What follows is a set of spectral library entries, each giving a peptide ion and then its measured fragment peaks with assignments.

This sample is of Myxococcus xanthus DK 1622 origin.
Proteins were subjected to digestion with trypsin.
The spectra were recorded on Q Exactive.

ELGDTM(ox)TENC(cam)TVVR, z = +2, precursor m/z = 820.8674
[129.102,14]
[147.113,7]
[157.134,15]
[169.097,9]
[171.113,9] [internal-LG]
[175.119,80] [y(1)]
[185.091,10]
[185.129,15]
[197.129,24]
[204.134,42]
[215.139,65] [a(2)]
[225.123,33] [b(2)-H2O]
[243.134,11] [b(2)]
[249.090,12] [internal-TM(ox)]
[256.093,10] [internal-GDT-H2O]
[274.105,12] [internal-GDT]
[274.187,52] [y(2)]
[276.165,15]
[303.178,74]
[314.170,14]
[315.167,7]
[333.179,22]
[373.256,26] [y(3)]
[397.172,11] [b(4)-H2O]
[446.256,9]
[474.305,26] [y(4)]
[480.210,13]
[498.220,33] [b(5)-H2O]
[575.297,9]
[585.291,12]
[604.770,22] [y(10)-H2O++]
[634.334,31] [y(5)]
[748.372,62] [y(6)]
[788.883,9]
[791.444,9]
[877.418,59] [y(7)]
[884.371,9]
[960.456,14] [y(8)-H2O]
[978.469,100] [y(8)]
[1021.448,26]
[1032.522,29]
[1061.504,27] [y(9)-CH4SO]
[1066.524,10]
[1125.508,41] [y(9)]
[1162.566,10]
[1169.582,12]
[1195.560,13]
[1226.554,24] [y(10)]
[1322.564,11]
[1334.590,11]
[1398.598,27] [y(12)]
[1437.692,10]
[1679.407,9]
Certainty: 99%

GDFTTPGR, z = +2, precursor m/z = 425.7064
[70.066,14] [P immonium]
[72.082,14]
[74.061,3] [T immonium]
[84.045,6]
[84.081,5]
[86.097,22]
[101.071,7]
[102.055,5]
[104.053,5]
[110.072,8]
[120.081,100] [F immonium]
[127.050,10]
[129.103,11]
[130.050,2]
[136.076,7]
[145.061,7] [a(2)]
[147.077,4]
[147.113,3]
[155.082,2] [internal-PG]
[158.093,2] [y(1)-NH3]
[159.092,2]
[173.056,7] [b(2)]
[173.092,4]
[175.119,19] [y(1)]
[176.107,3]
[185.092,4]
[201.087,2]
[206.619,3] [y(4)-H2O++]
[209.140,2]
[217.137,6]
[219.148,2]
[221.129,6] [internal-FT-CO]
[231.113,4] [internal-FT-H2O]
[232.141,2] [y(2)]
[235.108,4]
[248.137,6]
[249.123,5] [internal-FT]
[274.121,3]
[302.113,2] [b(3)-H2O]
[304.162,2]
[312.166,7] [y(3)-NH3]
[320.124,3] [b(3)]
[321.671,3]
[329.193,31] [y(3)]
[330.677,4] [y(6)-H2O++]
[371.240,2]
[375.165,1]
[386.216,5]
[398.693,2]
[403.162,2] [b(4)-H2O]
[403.229,3]
[413.218,2] [y(4)-NH3]
[416.700,2] [prec-H2O++]
[430.241,27] [y(4)]
[469.250,1]
[478.209,2]
[487.261,2]
[495.268,5]
[531.289,30] [y(5)]
[541.272,2]
[550.294,1]
[566.293,3]
[660.348,2] [y(6)-H2O]
[678.357,7] [y(6)]
Certainty: 99%